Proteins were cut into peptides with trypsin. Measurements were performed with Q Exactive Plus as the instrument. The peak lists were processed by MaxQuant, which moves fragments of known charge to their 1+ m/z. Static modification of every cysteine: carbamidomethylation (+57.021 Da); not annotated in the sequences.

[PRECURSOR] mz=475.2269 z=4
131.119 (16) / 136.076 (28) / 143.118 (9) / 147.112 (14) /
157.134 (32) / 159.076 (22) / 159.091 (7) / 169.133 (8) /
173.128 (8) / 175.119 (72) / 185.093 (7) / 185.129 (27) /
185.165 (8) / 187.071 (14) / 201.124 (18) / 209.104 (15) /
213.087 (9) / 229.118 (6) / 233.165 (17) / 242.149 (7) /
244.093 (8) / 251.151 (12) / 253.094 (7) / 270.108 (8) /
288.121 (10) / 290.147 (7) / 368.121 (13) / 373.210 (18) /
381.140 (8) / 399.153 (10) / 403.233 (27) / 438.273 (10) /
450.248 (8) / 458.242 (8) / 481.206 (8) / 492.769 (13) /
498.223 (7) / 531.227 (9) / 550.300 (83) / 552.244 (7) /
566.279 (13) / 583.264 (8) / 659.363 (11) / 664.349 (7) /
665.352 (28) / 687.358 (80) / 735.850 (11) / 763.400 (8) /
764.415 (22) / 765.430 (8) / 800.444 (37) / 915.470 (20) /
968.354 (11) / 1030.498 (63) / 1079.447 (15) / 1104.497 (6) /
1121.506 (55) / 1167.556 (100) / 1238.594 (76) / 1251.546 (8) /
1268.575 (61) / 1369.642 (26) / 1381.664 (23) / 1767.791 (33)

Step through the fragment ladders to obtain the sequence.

Taking the precursor at m/z 475.2269 with its charge of 4+, we get a neutral mass of 1896.878 Da.

Series: y; read from: C-terminus; start: water plus a proton (19.018):
y1 175.119: +156.101 = R
y2 290.147: +115.028 = D
y3 403.233: +113.086 = L/I
y4 550.300: +147.067 = F
y5 687.358: +137.058 = H
y6 800.444: +113.086 = L/I
y7 915.470: +115.026 = D
y8 1030.498: +115.028 = D
y9 1167.556: +137.058 = H
y10 1238.594: +71.038 = A
y11 1369.642: +131.048 = M
Mass difference, last y ion to MH+: 528.24 = a stretch of undetermined residues

Sequence with mass gaps: [gap 528.24]MAHDDLHFLDR. L = Leu or Ile.

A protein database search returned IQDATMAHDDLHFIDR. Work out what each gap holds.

IQDAT weighs 528.254, for the gap of 528.24.
Total: 1896.879 Da calculated, 1896.878 Da from the precursor.

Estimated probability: 99%
Fragment annotation: y1 = 175.119 | y2 = 290.147 | y3 = 403.233 | y4 = 550.300 | y5 = 687.358 | y6 = 800.444 | y7 = 915.470 | y7²⁺ = 458.242 | y8 = 1030.498 | y9 = 1167.556 | y10 = 1238.594 | y11 = 1369.642 | y12²⁺ = 735.850 | b2 = 242.149 | y15-NH3 = 1767.791 | int. DA-CO = 159.076 | int. DA = 187.071 | int. DL-CO = 201.124 | int. AH = 209.104 | int. DL = 229.118 | int. QD = 244.093 | int. LH = 251.151 | int. HD = 253.094 | int. DAT-H2O = 270.108 | int. DAT = 288.121 | int. HDD = 368.121 | int. HDDL = 481.206